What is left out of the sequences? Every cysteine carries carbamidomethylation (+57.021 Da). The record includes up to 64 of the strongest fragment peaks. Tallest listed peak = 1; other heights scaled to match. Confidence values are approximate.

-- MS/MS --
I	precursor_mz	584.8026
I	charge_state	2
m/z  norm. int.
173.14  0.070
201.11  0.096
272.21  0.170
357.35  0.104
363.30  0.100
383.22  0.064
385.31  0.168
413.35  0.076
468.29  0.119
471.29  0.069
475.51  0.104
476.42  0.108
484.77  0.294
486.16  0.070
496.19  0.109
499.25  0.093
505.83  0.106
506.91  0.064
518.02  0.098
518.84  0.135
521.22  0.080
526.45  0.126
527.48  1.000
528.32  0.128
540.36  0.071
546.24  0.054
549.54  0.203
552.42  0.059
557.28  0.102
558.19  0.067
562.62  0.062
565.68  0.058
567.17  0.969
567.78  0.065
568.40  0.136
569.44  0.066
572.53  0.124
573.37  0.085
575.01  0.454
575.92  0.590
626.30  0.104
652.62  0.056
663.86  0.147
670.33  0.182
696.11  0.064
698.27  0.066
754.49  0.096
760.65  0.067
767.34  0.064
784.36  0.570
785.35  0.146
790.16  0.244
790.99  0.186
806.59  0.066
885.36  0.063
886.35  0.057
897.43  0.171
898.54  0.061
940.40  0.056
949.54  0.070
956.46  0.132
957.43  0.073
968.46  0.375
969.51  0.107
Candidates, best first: {"SIAINSGYTSR": 0.99}
Bonds covered: 5 of 10
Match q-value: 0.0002
Measured neutral mass: 1167.591 Da
Residues the ladder does not order: S1-I2, S6-Y8, T9-R11
Explained peaks: 173.14 is a2, 201.11 is b2, 272.21 is b3, 357.35 is a4, 363.30 is y3, 385.31 is b4, 471.29 is a5, 484.77 is y9^2+, 499.25 is b5, 575.92 is parent-H2O^2+, 626.30 is b7-NH3, 670.33 is y6, 767.34 is y7-NH3, 784.36 is y7, 785.35 is y7 iso1, 897.43 is y8, 898.54 is y8 iso1, 968.46 is y9, 969.51 is y9 iso1

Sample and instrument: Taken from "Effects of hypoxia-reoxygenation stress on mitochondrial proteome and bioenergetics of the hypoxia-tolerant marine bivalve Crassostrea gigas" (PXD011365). organism=Magallana gigas. The sample: material: gill mitochondria; extract: phosphoprotein-enriched mitochondrial proteins. Enzymatic digestion was performed using trypsin. Fragment tolerance: 0.5 m/z.